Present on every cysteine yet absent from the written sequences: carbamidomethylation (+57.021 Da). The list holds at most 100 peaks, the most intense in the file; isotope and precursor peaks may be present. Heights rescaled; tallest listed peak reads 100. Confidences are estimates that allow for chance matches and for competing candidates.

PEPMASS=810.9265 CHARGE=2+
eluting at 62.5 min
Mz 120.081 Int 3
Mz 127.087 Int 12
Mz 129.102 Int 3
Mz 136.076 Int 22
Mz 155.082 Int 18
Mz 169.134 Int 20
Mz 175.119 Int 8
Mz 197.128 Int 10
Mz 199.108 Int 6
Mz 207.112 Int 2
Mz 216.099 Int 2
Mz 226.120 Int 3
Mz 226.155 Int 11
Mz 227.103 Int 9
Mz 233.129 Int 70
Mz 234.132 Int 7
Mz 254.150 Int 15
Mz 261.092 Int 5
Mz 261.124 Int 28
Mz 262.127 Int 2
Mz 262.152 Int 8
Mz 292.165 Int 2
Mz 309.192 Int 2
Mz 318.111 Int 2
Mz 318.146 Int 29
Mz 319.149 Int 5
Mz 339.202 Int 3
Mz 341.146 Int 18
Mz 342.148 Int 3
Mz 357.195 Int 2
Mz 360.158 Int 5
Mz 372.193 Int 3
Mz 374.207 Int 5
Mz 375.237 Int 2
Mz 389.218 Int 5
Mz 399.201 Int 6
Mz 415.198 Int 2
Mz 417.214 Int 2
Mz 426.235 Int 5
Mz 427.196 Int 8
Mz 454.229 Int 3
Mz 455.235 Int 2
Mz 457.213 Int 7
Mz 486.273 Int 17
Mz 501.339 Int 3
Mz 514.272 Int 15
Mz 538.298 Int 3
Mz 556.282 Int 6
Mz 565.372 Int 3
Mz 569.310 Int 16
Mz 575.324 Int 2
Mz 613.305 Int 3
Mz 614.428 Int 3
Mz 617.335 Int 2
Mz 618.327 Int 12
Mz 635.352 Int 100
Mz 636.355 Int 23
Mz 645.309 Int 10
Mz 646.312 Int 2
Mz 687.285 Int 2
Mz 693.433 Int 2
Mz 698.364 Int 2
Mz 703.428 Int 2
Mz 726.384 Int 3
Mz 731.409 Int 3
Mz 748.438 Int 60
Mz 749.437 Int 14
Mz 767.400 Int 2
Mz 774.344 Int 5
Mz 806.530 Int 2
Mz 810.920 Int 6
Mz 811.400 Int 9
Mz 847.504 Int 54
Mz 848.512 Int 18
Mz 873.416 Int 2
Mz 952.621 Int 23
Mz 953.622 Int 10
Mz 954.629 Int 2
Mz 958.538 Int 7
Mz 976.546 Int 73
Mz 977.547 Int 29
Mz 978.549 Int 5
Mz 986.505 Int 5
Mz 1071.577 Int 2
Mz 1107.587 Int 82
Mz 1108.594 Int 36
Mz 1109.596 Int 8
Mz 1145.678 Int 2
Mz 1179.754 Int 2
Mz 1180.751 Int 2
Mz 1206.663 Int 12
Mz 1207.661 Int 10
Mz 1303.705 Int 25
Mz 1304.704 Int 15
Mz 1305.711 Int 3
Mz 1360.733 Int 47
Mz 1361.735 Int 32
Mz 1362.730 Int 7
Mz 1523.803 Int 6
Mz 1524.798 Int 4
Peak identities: y1 +R 175.119, y2 +S 262.152, y3 +L 375.237, y4 +Y 538.298, y5 +P 635.352, y6 +L 748.438, y7 +V 847.504, y8 +E 976.546, y9 +M 1107.587, y10 +V 1206.663, y11 +P 1303.705, y12 +G 1360.733, y13 +Y 1523.803, b2 +PY 261.124, b3 +G 318.146, b4 +P 415.198, b5 +V 514.272, b6 +M 645.309, b7 +E 774.344, b8 +V 873.416, b9 +L 986.505, y5-H2O 617.335, y5-NH3 618.327, y6-NH3 731.409, y8-H2O 958.538, a2 233.129, a5 486.273, internal GP-CO 127.087, internal GP 155.082, internal PV-CO 169.134, internal PV 197.128, internal GPV 254.150, internal ME 261.092, internal VME-H2O 342.148, internal VME 360.158, internal LPY 374.207, internal YGPV 417.214, internal PVME 457.213, internal PVMEV 556.282, imm Y 136.076, a2 13C 234.132, b2 13C 262.127, b3 13C 319.149, y5 13C 636.355, b6 13C 646.312, y6 13C 749.437, y7 13C 848.512, y8 13C 977.547, y8 13C2 978.549, y9 13C 1108.594, y9 13C2 1109.596, y10 13C 1207.661, y11 13C 1304.704, y11 13C2 1305.711, y12 13C 1361.735, y12 13C2 1362.730, y13 13C 1524.798
Candidate peptides:
1. PYGPVMEVLPYLSR, probability 0.99
Monoisotopic mass: 1619.8382 Da; Mass error: +0.2 ppm; Bond coverage: 13 of 13; Source protein: Proline dehydrogenase 1, mitochondrial (PRODH, O43272); Position in protein: 550-563; Neutral mass: 1619.838 Da; Residues whose order the peaks leave open: none

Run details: Species sampled: Homo sapiens. Fragmentation = HCD.